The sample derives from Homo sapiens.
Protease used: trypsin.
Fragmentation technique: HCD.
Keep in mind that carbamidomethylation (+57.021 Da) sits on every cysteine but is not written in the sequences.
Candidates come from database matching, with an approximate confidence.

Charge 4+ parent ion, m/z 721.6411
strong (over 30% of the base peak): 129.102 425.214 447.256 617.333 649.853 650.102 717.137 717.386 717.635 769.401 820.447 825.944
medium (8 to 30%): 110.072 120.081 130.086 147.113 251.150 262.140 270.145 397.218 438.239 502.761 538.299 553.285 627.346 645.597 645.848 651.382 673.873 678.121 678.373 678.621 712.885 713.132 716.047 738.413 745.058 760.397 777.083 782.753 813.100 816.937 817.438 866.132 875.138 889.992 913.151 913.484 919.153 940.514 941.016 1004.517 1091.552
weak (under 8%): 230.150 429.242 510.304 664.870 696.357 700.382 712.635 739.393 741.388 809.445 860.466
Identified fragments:
m/z 147.11: y1 +K
m/z 262.14: y2 +D
m/z 447.26: y4 +GK
m/z 769.40: y14++
m/z 825.94: y15++ +I
m/z 889.99: y16++ +K
m/z 940.51: y17++ +T
m/z 627.35: y17+++
m/z 716.05: y19+++ +HE
m/z 745.06: y20+++ +S
m/z 782.75: y21+++ +L
m/z 820.45: y22+++ +L
m/z 866.13: y23+++ +H
m/z 649.85: y23++++
m/z 678.12: y24++++ +L
m/z 425.21: b4
m/z 538.30: b5 +L
m/z 651.38: b6 +L
m/z 738.41: b7 +S
m/z 438.24: b8++ +H
m/z 1004.52: b9 +E
m/z 502.76: b9++
m/z 553.29: b10++ +T
m/z 617.33: b11++ +K
m/z 673.87: b12++ +I
m/z 813.10: b22+++
m/z 913.15: b25+++ +GKD
m/z 129.10: y1-H2O
m/z 130.09: y1-NH3
m/z 429.24: y4-H2O
m/z 760.40: y14-H2O++
m/z 816.94: y15-H2O++
m/z 817.44: y15-NH3++
m/z 270.15: b3-H2O
m/z 664.87: b12-H2O++
m/z 397.22: a4
m/z 510.30: a5
m/z 717.14: precursor-H2O++++
m/z 717.39: precursor-NH3++++
m/z 230.15: int(TK)
m/z 251.15: int(LH)
m/z 110.07: imm. H
m/z 120.08: imm. F
m/z 650.10: y23++++ isotope
m/z 678.37: y24++++ isotope
m/z 678.62: y24++++ 2nd isotope
m/z 717.64: precursor-NH3++++ isotope
m/z 913.48: b25+++ isotope
m/z 941.02: y17++ isotope
Leading candidate: SSLHLLSHETKIGSFLSNRTLDGKDK (almost certain, 99%)
Modified residues: none
Monoisotopic mass: 2882.5250 Da
Mass error: +3.6 ppm
Intensity explained: 89%
Cleavages seen: 14 of 25
Protein match: Centrosomal protein 43 (CEP43, O95684)
Position in protein: 215-240
Taxon: Homo sapiens